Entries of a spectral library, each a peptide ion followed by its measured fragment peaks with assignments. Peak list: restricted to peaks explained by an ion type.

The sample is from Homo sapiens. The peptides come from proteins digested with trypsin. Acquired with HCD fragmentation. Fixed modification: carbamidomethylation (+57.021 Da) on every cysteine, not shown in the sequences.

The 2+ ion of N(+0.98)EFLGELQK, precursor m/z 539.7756
120.081 38 immonium F
129.103 7 y1-H2O
130.087 5 y1-NH3
147.113 8 y1
171.113 2 int. LG
187.072 4 int. GE
217.083 55 a2
227.066 1 b2-H2O
228.050 4 b2-NH3
233.166 20 int. FL-CO
242.150 7 int. LQ
245.078 78 b2
257.161 7 y2-H2O
258.146 11 y2-NH3
261.161 7 int. FL
275.172 14 y2
300.156 11 int. LGE
344.205 1 y6(2+)
364.152 4 a3
374.134 3 b3-H2O
388.256 15 y3
392.146 22 b3
413.241 3 int. LGEL
417.741 3 y7(2+)
428.217 4 int. GELQ
447.225 3 int. EFLG
477.235 4 a4
505.235 3 b4
517.303 4 y4
557.295 4 y5-NH3
574.321 100 y5
687.406 58 y6
817.452 2 y7-NH3
834.474 75 y7
963.510 1 y8
Confidence in the match: 0.99

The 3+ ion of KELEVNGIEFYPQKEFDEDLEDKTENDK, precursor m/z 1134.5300
129.103 26 y1-H2O
136.076 10 immonium Y
226.119 13 int. PQ
240.135 17 b2-H2O
258.146 9 b2
354.212 12 int. PQK
371.231 10 b3
376.184 9 y3
500.273 8 b4
599.343 21 b5
606.273 14 y5
734.371 25 y6
849.396 15 y7
883.491 16 b8
902.959 11 b15(2+)
903.462 14 b15(2+) isotope
927.918 12 y15(2+)
978.446 9 y8
1012.537 11 b9
1031.471 8 y17-H2O(2+)
1033.996 10 b17(2+)
1040.479 42 y17(2+)
1091.521 18 y9
1122.010 15 y18(2+)
1128.527 16 prec-H2O(3+)
1128.865 100 prec-NH3(3+)
1156.051 10 b19(2+)
1159.592 16 b10
1195.541 12 y19(2+)
1206.544 18 y10
1260.066 14 y20(2+)
1317.589 8 y11-H2O
1322.667 43 b11
1335.601 29 y11
1336.620 11 y22-NH3(2+)
1345.115 14 y22(2+)
1393.631 11 y23-NH3(2+)
1402.149 23 y23(2+)
1450.631 11 y12
1451.658 22 y24(2+)
1572.737 14 y26(2+)
1597.690 16 y13
1628.246 8 b27(2+)
1726.724 15 y14
1804.925 9 b15
Confidence in the match: 0.90

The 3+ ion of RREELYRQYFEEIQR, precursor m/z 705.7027
112.088 3 immonium R-NH3
120.082 11 immonium F
136.076 8 immonium Y
157.109 4 b2(2+)
158.093 3 y1-NH3
175.120 17 y1
286.153 4 b4(2+)
313.211 9 b2
416.264 10 y3
502.277 3 b7(2+)
545.308 7 y4
653.664 12 y14(3+)
699.696 20 prec-H2O(3+)
700.025 100 prec-NH3(3+)
772.898 6 y11(2+)
773.395 7 y11(2+) isotope
777.387 4 b11-NH3(2+)
785.893 3 b11(2+)
786.400 4 b11(2+) isotope
821.413 4 y6
837.425 6 y12(2+)
841.903 5 b12-NH3(2+)
850.419 5 b12(2+)
892.941 10 y13-H2O(2+)
901.944 7 y13(2+)
906.962 3 b13(2+)
970.983 6 b14(2+)
979.993 4 y14(2+)
1112.542 5 y8
Confidence in the match: 0.99

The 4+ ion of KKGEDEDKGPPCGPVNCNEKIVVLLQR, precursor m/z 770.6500
101.071 7 immonium Q
101.108 5 a1
127.087 10 int. GP-CO
129.103 100 b2(2+)
133.043 6 immonium C(cam)
155.082 9 int. GP
175.119 20 y1
245.077 5 int. ED
257.199 7 b2
275.080 5 int. NC
286.153 3 y2-NH3
303.177 5 y2
312.227 3 int. IVV
399.236 5 y3-NH3
416.261 10 y3
529.346 14 y4
542.768 8 b10(2+)
558.285 5 b5
628.413 28 y5
671.311 3 b12(2+)
698.364 6 y18(3+)
699.820 7 b13(2+)
727.483 60 y6
738.625 5 y26(4+)
743.410 5 y12(2+)
797.884 9 b15(2+)
802.351 11 b7
840.567 47 y7
854.897 6 b16(2+)
869.981 8 y15(2+)
930.453 5 b8
941.790 6 y25(3+)
949.995 5 y16(2+)
968.654 14 y8
987.475 3 b9
998.530 14 y17(2+)
1047.062 14 y18(2+)
1056.454 8 b19(2+)
1075.552 5 y19(2+)
1097.690 3 y9
1371.761 3 y11
1485.809 3 y12
Confidence in the match: 0.99